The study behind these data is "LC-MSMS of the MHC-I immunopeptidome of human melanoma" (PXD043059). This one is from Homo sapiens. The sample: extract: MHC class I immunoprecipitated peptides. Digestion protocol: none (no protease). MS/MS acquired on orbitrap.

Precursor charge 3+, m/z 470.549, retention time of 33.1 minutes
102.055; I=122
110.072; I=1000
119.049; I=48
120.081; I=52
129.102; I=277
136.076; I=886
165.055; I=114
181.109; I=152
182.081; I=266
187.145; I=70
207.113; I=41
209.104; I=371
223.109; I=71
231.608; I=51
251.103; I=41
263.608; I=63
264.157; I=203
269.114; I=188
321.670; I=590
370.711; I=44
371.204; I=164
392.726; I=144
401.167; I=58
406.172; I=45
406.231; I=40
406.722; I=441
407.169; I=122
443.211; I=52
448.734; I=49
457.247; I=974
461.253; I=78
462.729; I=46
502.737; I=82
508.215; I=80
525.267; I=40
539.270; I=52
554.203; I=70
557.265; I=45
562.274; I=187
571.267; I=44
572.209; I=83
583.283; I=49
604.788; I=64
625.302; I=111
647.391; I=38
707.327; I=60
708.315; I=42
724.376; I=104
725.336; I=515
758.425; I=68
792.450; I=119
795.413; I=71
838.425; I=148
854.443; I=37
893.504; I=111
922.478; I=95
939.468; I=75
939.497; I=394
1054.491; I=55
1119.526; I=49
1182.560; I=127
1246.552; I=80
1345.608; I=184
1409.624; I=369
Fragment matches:
ion	m/z
y1	182.08
y2	269.11
y3	406.17
y4	562.27
y5	725.34
y6	838.43
y7	939.47
y8	1054.49
b2	209.10
b5	572.21
b8++	502.74
b9++	571.27
y2-H2O	251.10
y5-H2O	707.33
y5-NH3	708.32
b4-CH4SO	407.17
b5-CH4SO	508.22
b5-H2O	554.20
a2	181.11
p	1409.62
imm H	110.07
imm Y	136.08
Putative peptide: HAM(ox)DTLYRHSY
P(correct): 99%
Mods: oxidation on M3; Matched intensity: 46%; Protein: Metastasis-associated protein MTA3 (MTA3, Q9BTC8); Location: 236-246; Precursor neutral mass: 1408.625 Da; Residues whose order the peaks leave open: H1-A2